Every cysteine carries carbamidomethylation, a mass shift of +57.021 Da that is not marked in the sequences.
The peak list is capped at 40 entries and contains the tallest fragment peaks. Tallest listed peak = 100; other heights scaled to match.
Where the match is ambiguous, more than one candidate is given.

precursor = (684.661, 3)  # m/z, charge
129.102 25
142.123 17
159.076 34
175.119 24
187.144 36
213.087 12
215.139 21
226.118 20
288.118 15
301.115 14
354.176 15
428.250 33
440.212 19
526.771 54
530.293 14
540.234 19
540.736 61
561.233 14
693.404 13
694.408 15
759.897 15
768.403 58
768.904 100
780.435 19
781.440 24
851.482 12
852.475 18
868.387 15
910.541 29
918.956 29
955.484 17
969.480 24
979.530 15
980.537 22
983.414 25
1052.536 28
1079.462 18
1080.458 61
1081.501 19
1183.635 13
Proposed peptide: IASCEPVQDPPNSQTPPSK
Match confidence: 60%
Other contenders: another sequence or form, probability 40%
Observed mass: 2050.961 Da
Peak labels: 129.102 y1-18 | 428.250 y4 | 440.212 int. PVQD | 526.771 y10^2+ | 561.233 b5 | 868.387 b8-17 | 955.484 y9 | 983.414 b9-17 | 1052.536 y10 | 1080.458 b10-17

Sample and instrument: Sampled organism(s): Mus musculus. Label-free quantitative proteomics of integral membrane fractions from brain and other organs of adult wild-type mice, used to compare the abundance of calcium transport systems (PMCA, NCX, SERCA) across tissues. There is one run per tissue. Recorded for this sample: genotype: wild type; material: spleen; extract: integral membrane fraction (carbonate-extracted); time: adult. Proteins were cut into peptides with trypsin.